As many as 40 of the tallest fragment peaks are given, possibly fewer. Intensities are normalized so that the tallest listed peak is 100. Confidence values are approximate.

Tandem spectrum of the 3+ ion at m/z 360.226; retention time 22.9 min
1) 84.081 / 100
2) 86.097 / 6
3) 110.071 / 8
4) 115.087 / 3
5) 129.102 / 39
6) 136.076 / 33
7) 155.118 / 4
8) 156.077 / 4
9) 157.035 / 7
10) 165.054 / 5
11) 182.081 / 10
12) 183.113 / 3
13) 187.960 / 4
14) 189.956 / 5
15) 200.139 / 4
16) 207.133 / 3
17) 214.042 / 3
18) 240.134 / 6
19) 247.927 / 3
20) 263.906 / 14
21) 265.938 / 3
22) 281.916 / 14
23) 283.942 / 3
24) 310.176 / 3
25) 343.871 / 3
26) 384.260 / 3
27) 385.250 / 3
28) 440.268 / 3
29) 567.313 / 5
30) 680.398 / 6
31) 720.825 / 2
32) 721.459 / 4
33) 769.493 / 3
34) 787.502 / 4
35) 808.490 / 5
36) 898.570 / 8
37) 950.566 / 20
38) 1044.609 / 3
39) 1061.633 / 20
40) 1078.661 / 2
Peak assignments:
y1 182.08
y2 310.18
y4 567.31
y5 680.40
y6 808.49
y7++ 440.27
y8 950.57
b2 200.14
b7 769.49
b7++ 385.25
b2-NH3 183.11
p 1078.66
int(AAKL) 384.26
K-NH3 immonium 84.08
L/I immonium 86.10
Y immonium 136.08
Ranking: {"KAAKLKEKY": 0.98}
Modifications: none | Molecular formula: C50H87N13O13 | Share of listed intensity explained: 55% | Bond coverage: 7 of 8 | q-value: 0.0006 | Observed mass: 1077.656 Da | Order not shown by the fragments: K6-E7

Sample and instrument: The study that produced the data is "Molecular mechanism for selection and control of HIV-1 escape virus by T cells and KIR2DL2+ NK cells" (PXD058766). Species listed for the study: Homo sapiens and Human immunodeficiency virus 1. The sample: strain: CD4.221-C*12:02; material: B lymphoblastoid cells; treatment: HIV-1 NL4-3 PolV472A infection; genotype: virus Pol V472A mutant; time: 3 days post infection; extract: HLA class I peptides (W6/32 immunoprecipitation); fraction: odd fraction pool. Enzyme field: none; sample not digested. The instrument was Q Exactive HF.